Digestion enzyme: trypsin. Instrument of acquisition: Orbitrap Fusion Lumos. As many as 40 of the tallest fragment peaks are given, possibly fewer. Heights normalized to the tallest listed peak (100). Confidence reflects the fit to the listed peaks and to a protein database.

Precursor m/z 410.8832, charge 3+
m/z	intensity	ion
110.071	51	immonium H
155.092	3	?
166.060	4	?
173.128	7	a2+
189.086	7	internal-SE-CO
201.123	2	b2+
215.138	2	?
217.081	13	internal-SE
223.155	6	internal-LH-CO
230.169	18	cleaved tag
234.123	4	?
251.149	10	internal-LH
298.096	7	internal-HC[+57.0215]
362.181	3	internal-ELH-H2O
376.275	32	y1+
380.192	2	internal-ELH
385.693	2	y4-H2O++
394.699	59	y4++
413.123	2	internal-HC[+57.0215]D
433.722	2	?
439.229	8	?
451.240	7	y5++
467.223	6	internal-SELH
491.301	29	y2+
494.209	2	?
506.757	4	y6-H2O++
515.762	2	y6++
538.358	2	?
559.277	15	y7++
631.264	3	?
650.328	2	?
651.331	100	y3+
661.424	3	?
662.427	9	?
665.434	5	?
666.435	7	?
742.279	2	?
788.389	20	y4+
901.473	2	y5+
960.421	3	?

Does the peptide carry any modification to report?
Yes, it is modified: carbamidomethylation on C6 and a TMT 6/10/11-plex tag on K8.

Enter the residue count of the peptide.
Peptide length = 8 residues.

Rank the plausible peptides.
LSELHC[+57.0215]DK[+229.1629]
Est. probability: 99%
Lower-ranked matches: none in contention

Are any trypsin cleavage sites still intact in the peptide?
No site was missed.

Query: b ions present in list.
b2.

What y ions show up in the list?
y1, y2, y3, y4, y5, y6 and y7.

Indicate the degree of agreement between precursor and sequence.
Using the theoretical m/z of 410.8832, one obtains an error of 0.0 ppm.